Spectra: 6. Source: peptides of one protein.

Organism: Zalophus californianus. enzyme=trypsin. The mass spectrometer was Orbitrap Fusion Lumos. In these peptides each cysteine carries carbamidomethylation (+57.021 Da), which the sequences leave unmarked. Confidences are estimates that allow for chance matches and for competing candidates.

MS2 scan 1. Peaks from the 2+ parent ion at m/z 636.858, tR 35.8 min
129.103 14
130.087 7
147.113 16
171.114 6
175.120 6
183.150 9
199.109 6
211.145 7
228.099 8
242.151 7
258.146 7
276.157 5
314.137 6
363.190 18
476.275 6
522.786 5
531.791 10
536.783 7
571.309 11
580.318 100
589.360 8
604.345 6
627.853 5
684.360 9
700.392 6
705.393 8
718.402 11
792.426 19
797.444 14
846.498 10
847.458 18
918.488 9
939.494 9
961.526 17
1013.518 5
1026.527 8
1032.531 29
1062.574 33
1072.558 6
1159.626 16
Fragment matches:
147.11  y1
276.16  y2
363.19  y3
476.28  y4
589.36  y5
718.40  y6
846.50  y7
961.53  y8
1062.57  y9
531.79  y9++
1159.63  y10
580.32  y10++
211.15  b2
684.36  b6
797.44  b7
129.10  y1-H2O
130.09  y1-NH3
258.15  y2-H2O
700.39  y6-H2O
522.79  y9-H2O++
571.31  y10-H2O++
183.15  a2
627.85  prec-H2O++
171.11  PT-CO internal
199.11  PT internal
314.14  PTD internal
Proposed sequence: IPTDKELISEK
Chance of being right: 99%
Probable second peptide in the scan: SSASFSTTAVSAR [z=2] - y1 175.12, y6 604.35, y7 705.39, y8 792.43, y9 939.49, y10 1026.53

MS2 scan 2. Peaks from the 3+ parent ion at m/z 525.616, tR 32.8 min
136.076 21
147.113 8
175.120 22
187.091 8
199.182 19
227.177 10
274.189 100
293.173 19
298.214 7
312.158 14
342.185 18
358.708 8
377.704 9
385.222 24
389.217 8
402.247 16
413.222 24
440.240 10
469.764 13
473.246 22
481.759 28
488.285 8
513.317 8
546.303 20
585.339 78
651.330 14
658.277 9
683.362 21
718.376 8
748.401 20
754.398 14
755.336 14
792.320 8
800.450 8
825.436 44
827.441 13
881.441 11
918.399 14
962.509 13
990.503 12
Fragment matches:
175.12  y1
274.19  y2
389.22  y3
488.29  y4
585.34  y5
293.17  y5++
748.40  y6
385.22  b3
513.32  b4
827.44  b7
990.50  b8
651.33  b11++
962.51  a8
312.16  PVD internal
136.08  immonium Y
Proposed sequence: RLDKEGQYPVDVR
Chance of being right: 99%

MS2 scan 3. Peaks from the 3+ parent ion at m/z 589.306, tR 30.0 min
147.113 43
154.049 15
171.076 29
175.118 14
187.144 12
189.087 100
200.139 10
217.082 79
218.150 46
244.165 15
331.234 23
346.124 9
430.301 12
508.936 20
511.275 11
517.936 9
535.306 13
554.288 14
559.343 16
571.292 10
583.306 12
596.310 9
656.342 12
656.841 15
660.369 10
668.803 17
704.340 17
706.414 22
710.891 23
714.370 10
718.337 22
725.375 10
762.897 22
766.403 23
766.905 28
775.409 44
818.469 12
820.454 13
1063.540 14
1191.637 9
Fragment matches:
147.11  y1
218.15  y2
331.23  y3
430.30  y4
559.34  y5
706.41  y6
820.45  y7
1063.54  y9
1191.64  y10
660.37  y11++
710.89  y12++
775.41  y13++
217.08  b2
346.12  b3
668.80  b11++
718.34  b12++
200.14  y2-H2O
766.40  y13-H2O++
766.91  y13-NH3++
189.09  a2
Proposed sequence: SEETKKNENFEVIAK
Chance of being right: 99%

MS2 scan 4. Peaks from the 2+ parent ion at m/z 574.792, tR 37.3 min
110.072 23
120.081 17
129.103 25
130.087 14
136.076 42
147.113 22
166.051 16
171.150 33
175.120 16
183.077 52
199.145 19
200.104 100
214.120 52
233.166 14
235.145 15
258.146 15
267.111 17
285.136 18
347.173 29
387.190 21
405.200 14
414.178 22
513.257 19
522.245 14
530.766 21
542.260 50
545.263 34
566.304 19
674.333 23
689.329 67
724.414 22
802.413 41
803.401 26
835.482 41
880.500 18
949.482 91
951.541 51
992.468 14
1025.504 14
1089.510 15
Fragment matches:
147.11  y1
405.20  y3
542.26  y4
689.33  y5
802.41  y6
949.48  y7
200.10  b2
347.17  b3
129.10  y1-H2O
130.09  y1-NH3
258.15  y2-H2O
387.19  y3-H2O
530.77  y8-NH3++
183.08  b2-NH3
267.11  HE internal
285.14  FH internal
414.18  FHE internal
110.07  immonium H
120.08  immonium F
Proposed sequence: AQFIFHEEK
Chance of being right: 99%

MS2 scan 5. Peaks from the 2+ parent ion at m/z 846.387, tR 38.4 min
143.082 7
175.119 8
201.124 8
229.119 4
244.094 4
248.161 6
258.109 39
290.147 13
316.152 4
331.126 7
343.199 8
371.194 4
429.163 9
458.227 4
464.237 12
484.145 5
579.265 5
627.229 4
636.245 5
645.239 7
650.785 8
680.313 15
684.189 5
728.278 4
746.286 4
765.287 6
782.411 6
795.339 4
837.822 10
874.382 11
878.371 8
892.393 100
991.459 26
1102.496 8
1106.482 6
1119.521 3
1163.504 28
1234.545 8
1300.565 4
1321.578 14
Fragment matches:
248.16  y2
464.24  y4
579.27  y5
680.31  y6
795.34  y7
892.39  y8
991.46  y9
1119.52  y10
1234.55  y11
1321.58  y12
143.08  b2
258.11  b3
371.19  b4
458.23  b5
874.38  y8-H2O
1102.50  y10-NH3
343.20  a4
201.12  LS internal
229.12  DL internal
244.09  DQ internal
316.15  DLS internal
331.13  SDQ internal
429.16  PDTD internal
645.24  PDTDSE internal
Proposed sequence: AADLSDQVPDTDSETK
Chance of being right: 99%

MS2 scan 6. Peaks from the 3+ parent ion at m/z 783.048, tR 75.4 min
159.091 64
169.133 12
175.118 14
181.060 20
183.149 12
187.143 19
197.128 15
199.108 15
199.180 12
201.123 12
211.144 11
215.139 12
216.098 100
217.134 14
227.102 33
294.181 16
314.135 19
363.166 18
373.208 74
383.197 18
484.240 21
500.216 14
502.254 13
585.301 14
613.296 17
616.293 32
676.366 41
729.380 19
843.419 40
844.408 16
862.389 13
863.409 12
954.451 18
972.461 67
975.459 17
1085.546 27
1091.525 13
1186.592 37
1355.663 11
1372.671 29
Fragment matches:
373.21  y3
502.25  y4
616.29  y5
729.38  y6
843.42  y7
972.46  y8
1085.55  y9
1186.59  y10
1372.67  y11
216.10  b2
363.17  b3
975.46  b8
484.24  y4-H2O
954.45  y8-H2O
187.14  TI-CO internal
197.13  TI-H2O internal
199.11  PE-CO internal
215.14  TI internal
227.10  PE internal
314.14  PES internal
500.22  PESW internal
613.30  PESWL internal
159.09  immonium W
Proposed sequence: SQFPESWLWTIENLNEPEK
Chance of being right: 99%

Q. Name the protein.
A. Complement C3 (C3, A0A6J2C6Z1).